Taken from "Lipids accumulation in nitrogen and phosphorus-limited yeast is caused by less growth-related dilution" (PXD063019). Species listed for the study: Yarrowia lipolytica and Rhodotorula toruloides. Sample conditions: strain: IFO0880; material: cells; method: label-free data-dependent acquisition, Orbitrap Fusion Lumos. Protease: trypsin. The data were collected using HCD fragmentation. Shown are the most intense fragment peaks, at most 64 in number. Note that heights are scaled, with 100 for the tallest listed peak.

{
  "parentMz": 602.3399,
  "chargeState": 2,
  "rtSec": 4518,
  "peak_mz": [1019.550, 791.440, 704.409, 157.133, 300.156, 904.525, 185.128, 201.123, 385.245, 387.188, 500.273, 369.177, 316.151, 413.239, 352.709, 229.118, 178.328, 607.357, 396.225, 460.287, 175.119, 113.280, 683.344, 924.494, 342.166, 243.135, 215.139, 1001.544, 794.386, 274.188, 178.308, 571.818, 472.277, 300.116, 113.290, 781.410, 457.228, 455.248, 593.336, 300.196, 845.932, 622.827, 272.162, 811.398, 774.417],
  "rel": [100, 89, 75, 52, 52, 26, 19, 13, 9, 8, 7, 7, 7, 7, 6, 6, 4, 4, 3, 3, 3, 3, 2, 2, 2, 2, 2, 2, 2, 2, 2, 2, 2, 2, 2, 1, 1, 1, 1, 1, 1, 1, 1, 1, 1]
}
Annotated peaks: 175.12 y(1); 274.19 y(2); 460.29 y(4); 607.36 y(5); 704.41 y(6); 352.71 y(6)^2; 791.44 y(7); 396.23 y(7)^2; 904.53 y(8); 1019.55 y(9); 185.13 b(2); 300.16 b(3); 413.24 b(4); 500.27 b(5); 774.42 y(7)-NH3; 1001.54 y(9)-H2O; 157.13 a(2); 272.16 a(3); 385.25 a(4); 472.28 a(5); 593.34 p-H2O^2; 201.12 internal IS; 229.12 internal ID; 316.15 internal DIS
Call: AIDISPFSVVR
ID confidence: 0.99
Mods: none
Precursor mass error: -0.6 ppm
Intensity explained: 91%
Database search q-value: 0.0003
Neutral mass: 1202.665 Da